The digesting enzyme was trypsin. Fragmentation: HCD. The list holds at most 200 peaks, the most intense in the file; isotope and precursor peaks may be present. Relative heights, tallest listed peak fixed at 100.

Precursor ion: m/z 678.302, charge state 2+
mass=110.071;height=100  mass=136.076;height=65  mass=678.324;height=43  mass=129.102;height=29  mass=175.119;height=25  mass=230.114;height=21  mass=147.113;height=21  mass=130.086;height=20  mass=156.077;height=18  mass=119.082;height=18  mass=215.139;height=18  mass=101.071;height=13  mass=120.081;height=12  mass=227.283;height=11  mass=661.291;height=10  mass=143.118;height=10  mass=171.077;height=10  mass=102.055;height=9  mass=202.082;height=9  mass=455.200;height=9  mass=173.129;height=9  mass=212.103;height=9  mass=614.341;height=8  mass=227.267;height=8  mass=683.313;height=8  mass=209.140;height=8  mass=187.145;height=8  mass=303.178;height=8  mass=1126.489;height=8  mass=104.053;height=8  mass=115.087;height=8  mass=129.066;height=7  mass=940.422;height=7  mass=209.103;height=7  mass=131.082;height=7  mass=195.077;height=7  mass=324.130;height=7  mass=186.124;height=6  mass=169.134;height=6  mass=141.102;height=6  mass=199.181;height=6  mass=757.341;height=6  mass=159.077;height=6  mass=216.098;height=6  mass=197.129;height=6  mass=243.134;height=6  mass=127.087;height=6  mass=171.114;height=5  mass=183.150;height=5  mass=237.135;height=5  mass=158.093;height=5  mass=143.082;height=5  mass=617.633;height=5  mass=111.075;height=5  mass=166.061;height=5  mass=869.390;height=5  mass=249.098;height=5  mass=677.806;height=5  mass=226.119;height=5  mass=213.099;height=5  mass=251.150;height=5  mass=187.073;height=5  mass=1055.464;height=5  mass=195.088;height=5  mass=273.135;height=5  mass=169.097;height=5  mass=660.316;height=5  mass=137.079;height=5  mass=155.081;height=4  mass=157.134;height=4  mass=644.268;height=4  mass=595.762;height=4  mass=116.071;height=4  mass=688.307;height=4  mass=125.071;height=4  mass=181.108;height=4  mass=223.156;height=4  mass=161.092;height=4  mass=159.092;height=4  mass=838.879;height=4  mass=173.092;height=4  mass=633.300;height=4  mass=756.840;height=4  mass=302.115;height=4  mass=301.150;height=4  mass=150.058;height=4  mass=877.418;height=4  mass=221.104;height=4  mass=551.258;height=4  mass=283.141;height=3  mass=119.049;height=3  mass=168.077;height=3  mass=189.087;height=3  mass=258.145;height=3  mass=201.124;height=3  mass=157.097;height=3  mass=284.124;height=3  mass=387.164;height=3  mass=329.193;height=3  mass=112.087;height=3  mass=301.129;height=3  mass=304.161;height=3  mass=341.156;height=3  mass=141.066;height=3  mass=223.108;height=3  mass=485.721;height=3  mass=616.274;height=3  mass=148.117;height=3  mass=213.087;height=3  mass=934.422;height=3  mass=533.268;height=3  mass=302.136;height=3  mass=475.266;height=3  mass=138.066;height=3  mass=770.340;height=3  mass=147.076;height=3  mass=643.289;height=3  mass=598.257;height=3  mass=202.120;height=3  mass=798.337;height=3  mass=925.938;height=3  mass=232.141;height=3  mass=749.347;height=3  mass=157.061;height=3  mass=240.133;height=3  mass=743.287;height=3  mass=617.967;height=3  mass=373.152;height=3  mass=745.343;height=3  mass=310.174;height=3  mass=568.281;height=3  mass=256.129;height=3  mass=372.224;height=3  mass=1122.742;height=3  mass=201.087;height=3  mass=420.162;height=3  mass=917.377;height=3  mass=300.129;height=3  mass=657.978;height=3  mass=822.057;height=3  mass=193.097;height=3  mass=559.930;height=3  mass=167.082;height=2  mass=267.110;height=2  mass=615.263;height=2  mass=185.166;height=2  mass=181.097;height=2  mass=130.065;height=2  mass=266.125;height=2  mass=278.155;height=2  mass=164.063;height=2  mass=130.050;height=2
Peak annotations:
  156.077 y1 +H
  213.099 y2 +G
  341.156 y3 +Q
  455.200 y4 +N
  568.281 y5 +I
  683.313 y6 +D
  869.390 y7 +W
  940.422 y8 +A
  1055.464 y9 +D
  1126.489 y10 +A
  230.114 b2 +TQ
  301.150 b3 +A
  138.066 y1-H2O
  195.088 y2-H2O
  324.130 y3-NH3
  551.258 y5-NH3
  212.103 b2-H2O
  213.087 b2-NH3
  283.141 b3-H2O
  284.124 b3-NH3
  202.120 a2
  300.129 int. NQG
  373.152 int. DAW
  101.071 immonium Q
  110.071 immonium H
  159.092 immonium W
  111.075 immonium H iso1
Peptide matches:
  TQADAWDINQGH (99%)
Molecular formula: C57H82N18O21
Calculated monoisotopic mass: 1354.5902 Da
Share of listed intensity explained: 26%
Backbone bonds with an ion: 10 of 11
Neutral mass: 1354.589 Da